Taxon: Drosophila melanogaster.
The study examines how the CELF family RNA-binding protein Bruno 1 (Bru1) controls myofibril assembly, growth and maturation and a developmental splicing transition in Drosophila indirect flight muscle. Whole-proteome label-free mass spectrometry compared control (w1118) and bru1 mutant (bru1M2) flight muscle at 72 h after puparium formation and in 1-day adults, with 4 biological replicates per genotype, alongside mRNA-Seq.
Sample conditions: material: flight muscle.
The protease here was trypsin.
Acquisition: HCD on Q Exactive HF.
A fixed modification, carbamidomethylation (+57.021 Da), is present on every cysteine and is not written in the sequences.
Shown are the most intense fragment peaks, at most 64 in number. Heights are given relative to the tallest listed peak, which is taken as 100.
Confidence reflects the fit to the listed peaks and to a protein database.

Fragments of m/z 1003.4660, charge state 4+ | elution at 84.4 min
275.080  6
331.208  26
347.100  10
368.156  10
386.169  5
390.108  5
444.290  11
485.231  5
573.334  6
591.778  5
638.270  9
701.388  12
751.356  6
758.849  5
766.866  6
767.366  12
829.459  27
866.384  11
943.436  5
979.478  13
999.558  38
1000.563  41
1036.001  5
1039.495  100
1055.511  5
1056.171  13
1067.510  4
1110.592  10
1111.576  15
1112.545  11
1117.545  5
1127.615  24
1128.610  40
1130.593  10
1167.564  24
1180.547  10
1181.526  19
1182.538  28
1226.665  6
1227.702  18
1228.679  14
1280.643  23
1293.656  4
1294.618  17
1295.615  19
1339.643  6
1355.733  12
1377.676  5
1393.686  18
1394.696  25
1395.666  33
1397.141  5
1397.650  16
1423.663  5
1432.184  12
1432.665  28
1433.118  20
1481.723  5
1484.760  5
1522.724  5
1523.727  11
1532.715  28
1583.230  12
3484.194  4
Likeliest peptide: LSNCDAWTTVADNIDHEFYLLHDLQPNTNYQFR
Confidence: probable
Other candidates: none found
Modifications: only the fixed ones; Chemical formula: C178H256N48O57S; Calculated monoisotopic mass: 4009.8330 Da; Explained intensity: 29%; Protein match: Protein Obscurin (Obsc, A8DYP0); Residues: 3788-3820; Species: Drosophila melanogaster; Order taken from the database: L1-A6, A11-L21, P26-R33
Fragment annotation: 390.108 int NCD, 766.866 y12 2+, 1039.495 y8, 1055.511 y26 3+, 1117.545 y27 3+, 1167.564 y9, 1280.643 y10, 1377.676 y11-H2O, 1395.666 y11, 1423.663 y23-NH3 2+, 1432.184 y23 2+, 1481.723 y24 2+, 1523.727 y25-NH3 2+, 1532.715 y12, 1583.230 b27-H2O 2+